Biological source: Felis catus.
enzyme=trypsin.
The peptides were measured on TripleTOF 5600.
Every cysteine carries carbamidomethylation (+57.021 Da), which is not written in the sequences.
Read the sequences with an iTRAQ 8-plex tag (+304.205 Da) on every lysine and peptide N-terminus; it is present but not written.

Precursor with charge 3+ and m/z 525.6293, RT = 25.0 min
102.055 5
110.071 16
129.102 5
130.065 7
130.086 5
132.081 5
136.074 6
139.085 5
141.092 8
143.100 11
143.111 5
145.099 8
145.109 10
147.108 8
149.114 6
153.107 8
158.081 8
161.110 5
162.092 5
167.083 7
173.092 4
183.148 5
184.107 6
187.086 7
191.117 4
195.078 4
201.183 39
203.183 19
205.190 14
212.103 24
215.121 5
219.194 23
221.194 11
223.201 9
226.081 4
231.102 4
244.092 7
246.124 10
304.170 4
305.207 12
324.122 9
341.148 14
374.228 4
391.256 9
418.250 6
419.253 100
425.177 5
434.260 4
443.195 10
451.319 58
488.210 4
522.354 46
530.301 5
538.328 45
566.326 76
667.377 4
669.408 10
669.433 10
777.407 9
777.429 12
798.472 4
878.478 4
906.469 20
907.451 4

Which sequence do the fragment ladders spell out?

The precursor appears at m/z 525.6293 with charge 3+; its neutral mass is 1573.866 Da.

Starting from water plus a proton (19.018), the y series reads from the C-terminus:
y1 451.319: +432.301 = K(+304.21)
y2 522.354: +71.035 = A
y3 669.433: +147.079 = F
y4 798.472: +129.039 = E
Remaining mass between the last y ion and MH+: 776.40 = a gap, not read here

b series (read from the N-terminus; start 1.007, a proton):
b1 419.253: +418.246 = N with the terminal +304.21
b2 566.326: +147.073 = F
b4 777.429: +211.103 = a gap that could be N + P
b5 906.469: +129.040 = E
From the end of the b ladder to the whole peptide (MH+, less water): 650.39 = a gap, not read here

These steps get as far as NF[211.103 Da]EFAK, leaving the gaps open.

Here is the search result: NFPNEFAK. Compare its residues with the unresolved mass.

The gap of 211.103 is PN, calculated 211.096.
Whole peptide: calculated 1573.871 Da, measured 1573.866.

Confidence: 0.99
Fragment matches: b1 (419.253), b2 (566.326), y1 (451.319), y2 (522.354), a2 (538.328), PN internal (212.103), b5 (906.469), PNE internal (341.148), b4 (777.429), y3 (669.433), a1 (391.256), imm E (102.055), a5 (878.478), y4 (798.472)